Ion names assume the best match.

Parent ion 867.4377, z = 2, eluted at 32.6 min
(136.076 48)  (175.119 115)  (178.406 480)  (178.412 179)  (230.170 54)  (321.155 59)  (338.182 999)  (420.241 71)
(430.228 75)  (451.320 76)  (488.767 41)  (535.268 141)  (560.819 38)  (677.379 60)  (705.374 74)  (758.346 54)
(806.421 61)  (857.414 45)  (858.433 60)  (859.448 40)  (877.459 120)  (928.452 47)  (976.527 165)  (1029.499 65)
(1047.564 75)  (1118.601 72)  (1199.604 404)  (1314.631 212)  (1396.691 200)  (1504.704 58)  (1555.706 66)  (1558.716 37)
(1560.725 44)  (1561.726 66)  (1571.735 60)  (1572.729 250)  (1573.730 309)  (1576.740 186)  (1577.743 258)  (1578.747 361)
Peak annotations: y1 +R = 175.119; y2 +Y = 338.182; y6 = 758.346; y7 +V = 857.414; y8 +A = 928.452; y9 +T = 1029.499; y11 +GL = 1199.604; y12 +D = 1314.631; b1 +(+304.21)-D = 420.241; b2 +D = 535.268; b4 +GL = 705.374; b5 +T = 806.421; b6 +A = 877.459; b7 +V = 976.527; b8 +A = 1047.564; b9 +A = 1118.601; b11 +YD = 1396.691; y2-17 = 321.155; b6-18 = 859.448; a4 = 677.379; precursor-18^2+ = 858.433; Y immonium = 136.076
Best match: (+304.21)-DDGLTAVAAYDYR (prob. 99%)
Modified residues: a TMTpro tag on the N-terminus | Chemical formula: C70[13C]7H117N17[15N]2O26 | Calculated mass: 1732.8593 Da | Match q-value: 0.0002 | Source protein: Plexin-A1 (PLXNA1, Q9UIW2) | Residues whose order the peaks leave open: G3-L4, Y10-D11

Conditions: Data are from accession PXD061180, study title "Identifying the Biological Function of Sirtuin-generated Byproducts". Species: Homo sapiens. The sample: strain: HCT116; material: cell lysate; extract: soluble fraction after 48-58 °C heat gradient; multiplexed treatments: water control, O-acetyl-ADP-ribose, ADP-ribose, nicotinamide, NAD, AMP (1 mM each). Proteins were digested with trypsin. Spectra were acquired by HCD fragmentation; the instrument was Orbitrap Fusion Lumos.